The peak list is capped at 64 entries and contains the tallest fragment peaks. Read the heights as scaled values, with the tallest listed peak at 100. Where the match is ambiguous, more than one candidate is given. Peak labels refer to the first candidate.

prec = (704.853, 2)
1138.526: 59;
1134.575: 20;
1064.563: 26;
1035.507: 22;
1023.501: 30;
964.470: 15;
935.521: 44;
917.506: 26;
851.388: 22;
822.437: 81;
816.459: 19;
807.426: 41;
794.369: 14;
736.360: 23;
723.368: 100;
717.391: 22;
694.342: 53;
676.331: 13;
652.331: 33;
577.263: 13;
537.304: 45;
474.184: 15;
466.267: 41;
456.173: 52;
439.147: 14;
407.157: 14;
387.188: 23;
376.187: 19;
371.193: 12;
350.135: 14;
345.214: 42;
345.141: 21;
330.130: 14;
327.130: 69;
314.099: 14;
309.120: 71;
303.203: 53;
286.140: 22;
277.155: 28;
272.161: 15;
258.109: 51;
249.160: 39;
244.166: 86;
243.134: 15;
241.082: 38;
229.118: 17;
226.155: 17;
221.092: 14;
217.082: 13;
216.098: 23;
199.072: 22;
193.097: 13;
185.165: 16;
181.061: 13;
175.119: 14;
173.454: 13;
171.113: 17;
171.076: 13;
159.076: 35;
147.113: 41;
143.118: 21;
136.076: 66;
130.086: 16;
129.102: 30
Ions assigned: y1 at 147.113, y3 at 303.203, y4 at 466.267, y5 at 537.304, y6 at 652.331, y7 at 723.368, y8 at 822.437, y9 at 935.521, y10 at 1064.563, b2 at 217.082, b3 at 345.141, b4 at 474.184, y1-H2O at 129.102, y1-NH3 at 130.086, y9-H2O at 917.506, b2-H2O at 199.072, b3-H2O at 327.130, b4-H2O at 456.173, int. ADA at 258.109, int. VAD at 286.140, int. DAY at 350.135, int. QEL at 371.193, int. DAYG at 407.157, immonium Y at 136.076
Peptide matches: {"ESQELVADAYGVK": "very high, 99%"}
Calculated mass: 1407.6882 Da
Explained intensity: 47%
Backbone bonds with an ion: 10 of 12
Protein's organism: Fusobacterium nucleatum
Neutral mass: 1407.691 Da

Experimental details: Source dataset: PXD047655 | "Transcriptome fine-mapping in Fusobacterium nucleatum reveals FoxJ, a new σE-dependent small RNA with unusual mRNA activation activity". Organism(s): Fusobacterium nucleatum subsp. nucleatum ATCC 23726. The sample: strain: ATCC 23726; material: cells; genome: NZ_CP028109.1. Digest: trypsin. Note that the data were acquired on Orbitrap Fusion with HCD fragmentation.